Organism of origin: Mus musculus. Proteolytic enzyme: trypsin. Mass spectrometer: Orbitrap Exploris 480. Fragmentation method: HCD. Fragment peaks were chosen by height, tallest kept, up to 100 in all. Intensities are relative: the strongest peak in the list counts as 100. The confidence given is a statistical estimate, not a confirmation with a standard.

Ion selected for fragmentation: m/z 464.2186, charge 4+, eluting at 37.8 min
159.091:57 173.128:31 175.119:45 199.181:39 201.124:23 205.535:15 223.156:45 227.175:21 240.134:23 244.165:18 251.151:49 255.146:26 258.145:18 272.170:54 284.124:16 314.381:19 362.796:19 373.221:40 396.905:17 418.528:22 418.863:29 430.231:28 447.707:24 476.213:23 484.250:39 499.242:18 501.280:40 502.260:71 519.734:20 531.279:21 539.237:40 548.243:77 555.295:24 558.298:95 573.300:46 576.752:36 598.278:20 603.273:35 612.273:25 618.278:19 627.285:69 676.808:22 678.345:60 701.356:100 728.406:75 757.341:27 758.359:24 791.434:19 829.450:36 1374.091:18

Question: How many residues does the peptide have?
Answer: Residue count: 17.

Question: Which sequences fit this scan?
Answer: TERDTPGHGSGWAETPR (prob. 0.99)

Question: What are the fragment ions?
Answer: 175.119 [y(1)], 272.170 [y(2)], 373.221 [y(3)], 502.260 [y(4)], 573.300 [y(5)], 603.273 [b(5)], 757.341 [b(7)], 447.707 [b(8)^2+], 476.213 [b(9)^2+], 519.734 [b(10)^2+], 548.243 [b(11)^2+], 676.808 [b(13)^2+], 255.146 [y(2)-NH3], 484.250 [y(4)-H2O], 555.295 [y(5)-H2O], 539.237 [b(11)-H2O^2+], 159.091 [Imm-W]

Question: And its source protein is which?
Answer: Splicing factor 3B subunit 1 (Sf3b1, Q99NB9), residues 299 to 315.